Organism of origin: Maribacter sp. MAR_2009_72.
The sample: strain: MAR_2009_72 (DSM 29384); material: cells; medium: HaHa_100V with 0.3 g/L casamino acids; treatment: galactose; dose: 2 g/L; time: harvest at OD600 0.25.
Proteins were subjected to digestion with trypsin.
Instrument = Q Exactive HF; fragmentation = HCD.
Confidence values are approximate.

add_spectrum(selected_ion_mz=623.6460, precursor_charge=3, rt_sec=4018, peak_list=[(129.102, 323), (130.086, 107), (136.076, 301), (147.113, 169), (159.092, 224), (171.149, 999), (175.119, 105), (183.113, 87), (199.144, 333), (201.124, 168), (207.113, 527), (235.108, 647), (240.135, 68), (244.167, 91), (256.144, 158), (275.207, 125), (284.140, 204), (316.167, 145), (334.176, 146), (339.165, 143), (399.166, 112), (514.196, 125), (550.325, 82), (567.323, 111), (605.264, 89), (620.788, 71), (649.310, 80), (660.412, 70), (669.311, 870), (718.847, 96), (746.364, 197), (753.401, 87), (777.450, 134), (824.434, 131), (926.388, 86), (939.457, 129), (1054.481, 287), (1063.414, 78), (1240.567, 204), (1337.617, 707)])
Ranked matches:
  VVSFVPWDDAWYEKK [99%]
PTMs: none; Precursor mass error: +0.9 ppm; Share of listed intensity explained: 82%; Backbone bonds with an ion: 10 of 14; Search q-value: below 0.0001; Precursor neutral mass: 1867.916 Da; Order taken from the database: S3-F4, W11-E13
Matched peaks:
129.102,y1-H2O
130.086,y1-NH3
136.076,imm(Y)
147.113,y1
159.092,imm(W)
171.149,a2
199.144,b2
207.113,int(SF-CO)
235.108,int(SF)
256.144,int(PW-CO)
275.207,y2
284.140,int(PW)
316.167,int(VSF-H2O)
334.176,int(VSF)
399.166,int(PWD)
514.196,int(PWDD)
620.788,y9 2+
669.311,y10 2+
718.847,y11 2+
753.401,y5
824.434,y6
939.457,y7
1054.481,y8
1240.567,y9
1337.617,y10